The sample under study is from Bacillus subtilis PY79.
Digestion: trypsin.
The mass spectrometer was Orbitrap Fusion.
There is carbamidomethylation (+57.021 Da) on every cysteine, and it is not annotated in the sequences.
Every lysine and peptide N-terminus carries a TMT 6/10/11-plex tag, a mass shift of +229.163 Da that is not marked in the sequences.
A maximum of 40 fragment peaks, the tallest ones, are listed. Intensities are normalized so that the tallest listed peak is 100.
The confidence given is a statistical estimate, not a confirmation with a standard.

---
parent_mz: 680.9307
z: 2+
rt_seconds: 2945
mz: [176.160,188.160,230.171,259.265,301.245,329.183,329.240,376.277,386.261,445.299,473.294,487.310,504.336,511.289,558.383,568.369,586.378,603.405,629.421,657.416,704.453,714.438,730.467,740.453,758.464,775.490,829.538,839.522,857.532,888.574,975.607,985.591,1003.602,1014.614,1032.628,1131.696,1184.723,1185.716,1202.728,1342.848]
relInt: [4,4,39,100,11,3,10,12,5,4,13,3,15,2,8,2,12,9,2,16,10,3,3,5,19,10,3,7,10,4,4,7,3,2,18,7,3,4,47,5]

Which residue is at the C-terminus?
The residue is lysine (K).

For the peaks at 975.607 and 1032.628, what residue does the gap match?
The difference is 57.021, which corresponds to glycine (G), residue mass 57.021.

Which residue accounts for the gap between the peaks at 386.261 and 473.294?
Subtraction gives 87.033, which matches the residue mass of serine (S) (87.032).

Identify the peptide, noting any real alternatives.
VGSLATVQK
ID confidence: 99%

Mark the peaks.
230.171 -> whole tag, 301.245 -> a1+, 329.183 -> internal TVQ, 329.240 -> b1+, 376.277 -> y1+, 386.261 -> b2+, 445.299 -> a3+, 473.294 -> b3+, 487.310 -> y2-NH3+, 504.336 -> y2+, 558.383 -> a4+, 568.369 -> b4-H2O+, 586.378 -> b4+, 603.405 -> y3+, 629.421 -> a5+, 657.416 -> b5+, 704.453 -> y4+, 730.467 -> a6+, 740.453 -> b6-H2O+, 758.464 -> b6+, 775.490 -> y5+, 829.538 -> a7+, 839.522 -> b7-H2O+, 857.532 -> b7+, 888.574 -> y6+, 975.607 -> y7+, 985.591 -> b8+, 1014.614 -> y8-H2O+, 1032.628 -> y8+

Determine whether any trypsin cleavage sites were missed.
Missed sites: 0.

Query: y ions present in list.
y1, y2, y3, y4, y5, y6, y7 and y8.

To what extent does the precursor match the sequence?
The computed m/z is 680.9318; the error is therefore -1.7 ppm.

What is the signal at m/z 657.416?
m/z 657.416 represents b5+, namely the first 5 residues (VGSLA), charge 1+.